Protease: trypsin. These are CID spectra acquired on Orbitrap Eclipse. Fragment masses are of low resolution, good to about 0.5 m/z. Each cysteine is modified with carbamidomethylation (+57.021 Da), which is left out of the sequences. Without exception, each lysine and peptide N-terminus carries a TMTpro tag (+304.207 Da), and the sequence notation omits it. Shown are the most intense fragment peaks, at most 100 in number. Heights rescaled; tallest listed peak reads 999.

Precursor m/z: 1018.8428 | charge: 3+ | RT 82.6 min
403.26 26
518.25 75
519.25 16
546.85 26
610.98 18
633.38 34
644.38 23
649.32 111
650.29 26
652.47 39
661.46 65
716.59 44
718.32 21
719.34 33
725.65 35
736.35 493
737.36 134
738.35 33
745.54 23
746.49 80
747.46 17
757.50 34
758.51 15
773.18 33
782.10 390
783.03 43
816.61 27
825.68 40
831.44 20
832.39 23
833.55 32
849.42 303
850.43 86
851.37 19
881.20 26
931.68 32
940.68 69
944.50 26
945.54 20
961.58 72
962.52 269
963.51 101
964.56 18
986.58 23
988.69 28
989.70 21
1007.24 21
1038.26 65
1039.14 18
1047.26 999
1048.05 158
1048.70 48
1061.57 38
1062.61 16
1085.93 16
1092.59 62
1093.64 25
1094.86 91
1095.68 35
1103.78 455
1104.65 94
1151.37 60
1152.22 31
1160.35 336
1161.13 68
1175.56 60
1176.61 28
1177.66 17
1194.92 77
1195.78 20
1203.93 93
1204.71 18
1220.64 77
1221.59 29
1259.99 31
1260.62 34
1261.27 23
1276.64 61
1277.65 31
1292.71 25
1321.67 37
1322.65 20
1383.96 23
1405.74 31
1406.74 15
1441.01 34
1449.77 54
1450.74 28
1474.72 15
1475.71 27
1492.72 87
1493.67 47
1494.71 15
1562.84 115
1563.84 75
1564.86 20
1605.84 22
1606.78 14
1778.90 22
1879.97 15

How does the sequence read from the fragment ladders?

For precursor m/z 1018.8428 and charge 3+: neutral mass 3053.507 Da.

y series | from C-terminus | start H2O + H+ (19.018):
y? 403.26: +384.24 = a gap, not read here
y? 518.25: +114.99 = D
y? 649.32: +131.07 = M
y? 736.35: +87.03 = S
y? 849.42: +113.07 = L/I
y? 962.52: +113.10 = L/I
y? 1061.57: +99.05 = V
y? 1175.56: +113.99 = N
y? 1276.64: +101.08 = T
y? 1405.74: +129.10 = E
y? 1492.72: +86.98 = S
y? 1605.84: +113.12 = L/I
From the last y ion to the whole peptide (MH+): 1448.67 = a gap, not read here

b series (read from the N-terminus; start 1.007, a proton):
b? 633.38: +632.37 = a gap, not read here
b? 746.49: +113.11 = L/I
b? 833.55: +87.06 = S
b? 961.58: +128.03 = Q
b? 1092.59: +131.01 = M
b? 1220.64: +128.05 = Q
b? 1321.67: +101.03 = T
b? 1449.77: +128.10 = Q
b? 1562.84: +113.07 = L/I
b? 1778.90: +216.06 = possibly D + T, or E + S
b? 1879.97: +101.07 = T

So far the sequence reads {632.37}LSQMQTQLSETNVLLSMD{384.24}, with masses in place of the unread parts. Any L could be I.

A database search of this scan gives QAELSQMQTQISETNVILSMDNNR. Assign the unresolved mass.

- (tmtpro)-QAE: calculated 632.345, observed 632.37
- NNR: calculated 384.187, observed 384.24
Calculated mass 3053.508 Da; observed 3053.507 Da.

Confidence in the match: very high, 99%
Fragment matches: y(3) at 403.26; y(4) at 518.25; y(4) isotope at 519.25; b(3) at 633.38; y(5) at 649.32; y(5) isotope at 650.29; y(6)-H2O at 718.32; y(6)-NH3 at 719.34; y(6) at 736.35; y(6) isotope at 737.36; b(4) at 746.49; b(4) isotope at 747.46; b(11)++ at 782.10; y(7)-NH3 at 832.39; b(5) at 833.55; y(7) at 849.42; y(7) isotope at 850.43; b(14)++ at 940.68; b(6) at 961.58; y(8) at 962.52; y(8) isotope at 963.51; b(16)++ at 1047.26; y(9) at 1061.57; y(9) isotope at 1062.61; b(7) at 1092.59; b(7) isotope at 1093.64; b(17)-H2O++ at 1094.86; b(17)++ at 1103.78; b(18)++ at 1160.35; y(10) at 1175.56; y(10) isotope at 1176.61; b(19)++ at 1203.93; b(8) at 1220.64; b(8) isotope at 1221.59; y(11) at 1276.64; y(11) isotope at 1277.65; b(9) at 1321.67; b(9) isotope at 1322.65; y(12) at 1405.74; y(12) isotope at 1406.74; b(10) at 1449.77; b(10) isotope at 1450.74; y(13)-NH3 at 1475.71; y(13) at 1492.72; y(13) isotope at 1493.67; b(11) at 1562.84; b(11) isotope at 1563.84; y(14) at 1605.84; y(14) isotope at 1606.78; b(13) at 1778.90; b(14) at 1879.97